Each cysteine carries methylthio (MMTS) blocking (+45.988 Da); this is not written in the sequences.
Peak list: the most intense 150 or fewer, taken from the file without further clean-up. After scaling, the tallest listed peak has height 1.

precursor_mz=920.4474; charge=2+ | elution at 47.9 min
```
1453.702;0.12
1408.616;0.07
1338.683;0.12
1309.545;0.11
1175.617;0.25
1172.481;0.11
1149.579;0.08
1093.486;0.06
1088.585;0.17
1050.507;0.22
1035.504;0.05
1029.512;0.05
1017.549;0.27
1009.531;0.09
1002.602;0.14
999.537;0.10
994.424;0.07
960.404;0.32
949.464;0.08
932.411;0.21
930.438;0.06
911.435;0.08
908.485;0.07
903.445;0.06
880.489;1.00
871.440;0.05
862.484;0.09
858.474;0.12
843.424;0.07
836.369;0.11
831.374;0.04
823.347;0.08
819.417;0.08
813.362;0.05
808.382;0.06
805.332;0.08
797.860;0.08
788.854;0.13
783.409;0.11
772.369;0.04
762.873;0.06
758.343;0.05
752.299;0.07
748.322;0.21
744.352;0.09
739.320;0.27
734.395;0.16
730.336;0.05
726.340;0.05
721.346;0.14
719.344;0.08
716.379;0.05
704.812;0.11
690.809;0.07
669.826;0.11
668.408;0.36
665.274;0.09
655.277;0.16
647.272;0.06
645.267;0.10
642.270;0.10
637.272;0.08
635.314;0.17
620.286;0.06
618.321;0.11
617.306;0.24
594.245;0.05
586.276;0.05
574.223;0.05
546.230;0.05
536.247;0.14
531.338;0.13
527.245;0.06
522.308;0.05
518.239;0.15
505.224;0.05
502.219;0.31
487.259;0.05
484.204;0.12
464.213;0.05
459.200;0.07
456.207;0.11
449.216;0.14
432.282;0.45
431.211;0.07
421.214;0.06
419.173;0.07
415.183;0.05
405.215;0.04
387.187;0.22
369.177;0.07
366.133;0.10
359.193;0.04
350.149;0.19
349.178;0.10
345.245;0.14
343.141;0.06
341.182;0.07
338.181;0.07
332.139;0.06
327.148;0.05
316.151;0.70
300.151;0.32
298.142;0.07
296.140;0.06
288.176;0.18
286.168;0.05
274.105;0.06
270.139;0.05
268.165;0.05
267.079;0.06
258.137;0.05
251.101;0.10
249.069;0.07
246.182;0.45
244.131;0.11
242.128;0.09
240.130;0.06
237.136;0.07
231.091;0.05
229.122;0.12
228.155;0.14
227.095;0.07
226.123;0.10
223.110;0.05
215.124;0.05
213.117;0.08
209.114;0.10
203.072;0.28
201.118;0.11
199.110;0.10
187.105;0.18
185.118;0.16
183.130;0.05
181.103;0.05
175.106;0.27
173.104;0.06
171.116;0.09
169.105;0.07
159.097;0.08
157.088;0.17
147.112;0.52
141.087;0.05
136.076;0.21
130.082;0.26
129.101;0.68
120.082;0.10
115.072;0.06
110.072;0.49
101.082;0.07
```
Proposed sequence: SDLADYSAHPDHVSVVK (prob. 99%)
PTMs: none
Calculated mass: 1838.8799 Da
Error: +0.2 ppm
Intensity explained: 53%
Bond coverage: 14 of 16
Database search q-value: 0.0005
Precursor neutral mass: 1838.880 Da
Stretches of unproven order: S1-D2, P10-D11
Labelled peaks: 880.489 = y8; 316.151 = b3; 129.101 = y1-H2O; 147.112 = y1; 110.072 = imm H; 432.282 = y4; 246.182 = y2; 668.408 = y6; 960.404 = b9; 502.219 = b5; 1017.549 = y9; 739.320 = b14-H2O++; 1175.617 = y11; 387.187 = b4; 748.322 = b14++; 932.411 = a9; 136.076 = imm Y; 635.314 = int. PDHVSV; 1088.585 = y10; 655.277 = b12++; 536.247 = int. PDHVS; 449.216 = int. PDHV; 345.245 = y3; 788.854 = b15-H2O++; 1338.683 = y12; 484.204 = b5-H2O; 1453.702 = y13; 1309.545 = b12; 1172.481 = b11; 704.812 = b13++; 366.133 = int. DYS; 999.537 = y9-H2O; 251.101 = int. YS; 665.274 = b6; 862.484 = y8-H2O; 805.332 = b8-H2O; 911.435 = p-H2O++; 819.417 = y15++; 823.347 = b8; 797.860 = b15++; 237.136 = int. HV; 369.177 = b4-H2O; 1408.616 = b13; 459.200 = int. YSAH; 298.142 = b3-H2O; 647.272 = b6-H2O; 762.873 = y14++; 415.183 = int. DLAD; 359.193 = a4
Probable co-eluting peptide: ASTEGDQVTLDTGVDSSR, 2+, precursor 919.42. Ions: 464.213 = y4; 721.346 = y7; 836.369 = y8; 949.464 = y9; 1050.507 = y10; 1149.579 = y11

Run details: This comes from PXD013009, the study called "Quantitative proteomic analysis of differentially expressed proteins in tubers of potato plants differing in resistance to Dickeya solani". The sample was sourced from Solanum tuberosum. Lyophilized tuber tissue solubilized in ammonium bicarbonate/SDS, acetone precipitated, Lys-C and trypsin digested; nanoACQUITY BEH C18 nano-LC (5-35% acetonitrile, 180 min) coupled to Q Exactive, data-dependent MS/MS. Conditions of this sample: material: tuber tissue. Digestion was done with trypsin. What were the spectra measured on? Q Exactive.